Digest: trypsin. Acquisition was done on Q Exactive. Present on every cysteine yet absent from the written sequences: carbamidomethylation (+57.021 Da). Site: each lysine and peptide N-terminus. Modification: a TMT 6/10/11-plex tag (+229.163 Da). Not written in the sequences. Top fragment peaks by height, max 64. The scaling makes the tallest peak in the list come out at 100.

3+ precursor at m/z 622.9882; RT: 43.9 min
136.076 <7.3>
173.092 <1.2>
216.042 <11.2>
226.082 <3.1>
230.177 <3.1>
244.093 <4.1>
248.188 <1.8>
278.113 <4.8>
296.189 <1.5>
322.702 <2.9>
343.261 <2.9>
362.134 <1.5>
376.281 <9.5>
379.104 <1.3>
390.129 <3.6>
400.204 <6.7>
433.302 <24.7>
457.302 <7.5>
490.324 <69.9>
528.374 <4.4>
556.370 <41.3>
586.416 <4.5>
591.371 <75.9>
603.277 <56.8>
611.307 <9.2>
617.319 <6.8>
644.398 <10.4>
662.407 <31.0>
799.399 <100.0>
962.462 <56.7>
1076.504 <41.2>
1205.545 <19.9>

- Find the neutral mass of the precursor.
  It is 1865.943 Da, since (m/z − 1.00728) × 3 gives that value.

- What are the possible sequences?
  INVY[Phospho]YNEATGGK
Estimated probability: 99%
Competing matches: nothing close

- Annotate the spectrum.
  136.08 [immonium Y], 173.09 [internal AT], 216.04 [immonium Y(ph)], 226.08 [internal NE-H2O], 244.09 [internal NE], 278.11 [internal YN], 296.19 [y4²⁺], 322.70 [y5-H2O²⁺], 343.26 [b1], 376.28 [y1], 433.30 [y2], 457.30 [b2], 490.32 [y3], 528.37 [a3], 556.37 [b3], 591.37 [y4], 617.32 [parent-NH3³⁺], 644.40 [y5-H2O], 662.41 [y5], 799.40 [b4], 962.46 [b5], 1076.50 [b6], 1205.55 [b7]

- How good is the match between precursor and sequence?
  Theory gives m/z 622.9850; the error is then +5.2 ppm.